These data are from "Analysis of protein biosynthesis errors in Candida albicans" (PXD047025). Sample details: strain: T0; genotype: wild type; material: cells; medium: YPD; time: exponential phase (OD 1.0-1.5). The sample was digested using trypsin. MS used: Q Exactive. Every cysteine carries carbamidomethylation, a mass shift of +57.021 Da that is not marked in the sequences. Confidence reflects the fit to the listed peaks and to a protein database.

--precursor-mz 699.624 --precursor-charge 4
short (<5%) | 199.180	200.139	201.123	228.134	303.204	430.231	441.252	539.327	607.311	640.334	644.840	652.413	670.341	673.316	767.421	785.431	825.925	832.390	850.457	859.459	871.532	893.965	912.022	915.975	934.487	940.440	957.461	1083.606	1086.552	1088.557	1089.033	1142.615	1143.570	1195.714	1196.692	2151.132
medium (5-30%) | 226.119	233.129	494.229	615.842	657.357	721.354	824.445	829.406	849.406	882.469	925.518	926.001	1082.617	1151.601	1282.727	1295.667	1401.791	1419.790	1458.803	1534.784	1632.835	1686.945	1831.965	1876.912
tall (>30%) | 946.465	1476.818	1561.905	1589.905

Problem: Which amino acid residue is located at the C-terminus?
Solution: It is lysine (K).

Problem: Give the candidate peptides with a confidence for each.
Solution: RPVVSLESTIISHGLPYPQNIEM[Oxidation]AK - 0.99

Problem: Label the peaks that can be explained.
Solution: y2-18 at 200.139, y2-17 at 201.123, int(PQ) at 226.119, int(NI) at 228.134, y4-64 at 430.231, y4 at 494.229, b5 at 539.327, y5 at 607.311, b6 at 652.413, y6-64 at 657.357, y6 at 721.354, y7-17 at 832.390, y7 at 849.406, y8-64 at 882.469, b17(2+) at 925.518, y8 at 946.465, b10 at 1082.617, b21-18(2+) at 1142.615, b11 at 1195.714, b12 at 1282.727, b13-18 at 1401.791, b13 at 1419.790, b14-18 at 1458.803, b14 at 1476.818, a15 at 1561.905, b15 at 1589.905, b16 at 1686.945

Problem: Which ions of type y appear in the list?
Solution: y4, y5, y6, y7 and y8.